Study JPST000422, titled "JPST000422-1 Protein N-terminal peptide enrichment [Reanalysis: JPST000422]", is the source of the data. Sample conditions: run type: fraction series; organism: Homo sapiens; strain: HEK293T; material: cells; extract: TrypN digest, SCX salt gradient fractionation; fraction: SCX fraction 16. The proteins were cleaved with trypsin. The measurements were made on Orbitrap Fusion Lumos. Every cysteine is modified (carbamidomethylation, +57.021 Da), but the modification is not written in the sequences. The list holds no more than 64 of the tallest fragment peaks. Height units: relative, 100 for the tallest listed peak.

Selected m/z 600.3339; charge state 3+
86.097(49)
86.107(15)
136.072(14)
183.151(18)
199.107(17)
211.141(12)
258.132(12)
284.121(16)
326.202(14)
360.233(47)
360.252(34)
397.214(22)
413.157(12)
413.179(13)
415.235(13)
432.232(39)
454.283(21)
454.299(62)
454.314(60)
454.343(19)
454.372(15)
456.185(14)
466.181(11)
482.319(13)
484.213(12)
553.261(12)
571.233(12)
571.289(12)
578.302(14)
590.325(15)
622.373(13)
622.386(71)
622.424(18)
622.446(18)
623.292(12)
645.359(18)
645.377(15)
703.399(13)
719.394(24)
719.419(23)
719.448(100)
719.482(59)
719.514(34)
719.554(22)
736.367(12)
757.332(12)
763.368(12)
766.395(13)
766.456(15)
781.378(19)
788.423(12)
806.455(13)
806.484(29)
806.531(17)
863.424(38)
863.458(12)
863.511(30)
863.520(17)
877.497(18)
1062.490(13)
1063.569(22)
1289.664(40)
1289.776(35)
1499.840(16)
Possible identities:
#1 ADIPLPEGEASPPAPPLK (0.99)
Formula: C82H131N19O26; Precursor error: +15.9 ppm; Bond coverage: 9 of 17; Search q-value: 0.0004; Observed mass: 1797.980 Da
Fragment annotation: y4+ at 454.299, y6+ at 622.386, y7+ at 719.448, y7++ at 360.233, y8+ at 806.484, y9+ at 877.497, y11+ at 1063.569, y13+ at 1289.664, y13++ at 645.359, y15+ at 1499.840, b4+ at 397.214, b7+ at 736.367, b11-H2O+ at 1062.490, int PEG at 284.121, int PEGEAS at 571.233, L/I immonium at 86.097